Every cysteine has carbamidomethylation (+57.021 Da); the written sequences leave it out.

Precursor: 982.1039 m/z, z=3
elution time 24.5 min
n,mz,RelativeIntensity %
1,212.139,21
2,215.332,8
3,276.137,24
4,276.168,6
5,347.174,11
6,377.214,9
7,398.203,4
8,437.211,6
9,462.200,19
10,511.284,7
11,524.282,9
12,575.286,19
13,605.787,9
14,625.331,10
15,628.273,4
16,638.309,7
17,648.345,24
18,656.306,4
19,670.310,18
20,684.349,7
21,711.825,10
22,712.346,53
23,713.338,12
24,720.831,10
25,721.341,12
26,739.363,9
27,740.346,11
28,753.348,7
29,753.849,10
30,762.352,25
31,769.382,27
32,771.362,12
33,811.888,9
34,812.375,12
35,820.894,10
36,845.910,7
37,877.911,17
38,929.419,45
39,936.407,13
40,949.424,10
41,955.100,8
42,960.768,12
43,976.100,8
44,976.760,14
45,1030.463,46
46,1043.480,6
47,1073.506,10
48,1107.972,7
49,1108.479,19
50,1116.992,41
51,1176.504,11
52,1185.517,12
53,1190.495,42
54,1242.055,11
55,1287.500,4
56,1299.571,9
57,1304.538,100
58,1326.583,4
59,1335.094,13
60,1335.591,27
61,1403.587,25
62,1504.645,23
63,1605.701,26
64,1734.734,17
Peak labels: 212.14 (b2-CH4SO), 276.14 (b2), 276.17 (y2), 347.17 (b3), 377.21 (y3), 398.20 (b4-CH4SO), 437.21 (internal ADIH), 462.20 (b4), 511.28 (b5-CH4SO), 524.28 (y4), 575.29 (b5), 605.79 (b10++), 625.33 (y5), 628.27 (internal PTYHE), 648.35 (b6-CH4SO), 670.31 (b11++), 684.35 (a6), 711.83 (b12-H2O++), 712.35 (b6), 720.83 (b12++), 762.35 (b13-H2O++), 769.38 (y7), 771.36 (b13++), 811.89 (b14-H2O++), 812.38 (b14-NH3++), 820.89 (b14++), 877.91 (b15++), 929.42 (y8), 936.41 (y16++), 949.42 (b16-NH3++), 960.77 (precursor-CH4SO+++), 976.10 (precursor-H2O+++), 1030.46 (y9), 1073.51 (b9), 1107.97 (b19-H2O++), 1108.48 (b19-NH3++), 1116.99 (b19++), 1176.50 (y20-H2O++), 1185.52 (y20++), 1190.50 (y10), 1242.06 (y21++), 1287.50 (y11-NH3), 1299.57 (y22++), 1304.54 (y11), 1335.09 (b23++), 1335.59 (b23++ isotope), 1403.59 (y12), 1504.65 (y13), 1605.70 (y14), 1734.73 (y15)
Peptide: M(ox)KADIHPTYHETTVNCTCGSTFTTR - confident
Mods: oxidation on M1
Chemical formula: C122H190N36O43S3
Mass error: -1.7 ppm
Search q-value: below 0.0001
Taxon: Frankia alni
Observed mass: 2943.290 Da
Order taken from the database: M1-K2, P7-Y9, T24-R25

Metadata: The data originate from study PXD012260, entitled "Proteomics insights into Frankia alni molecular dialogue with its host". Sample source (organism): Frankia alni ACN14a. Protein cleavage by trypsin. Measurements were performed with Q Exactive as the instrument.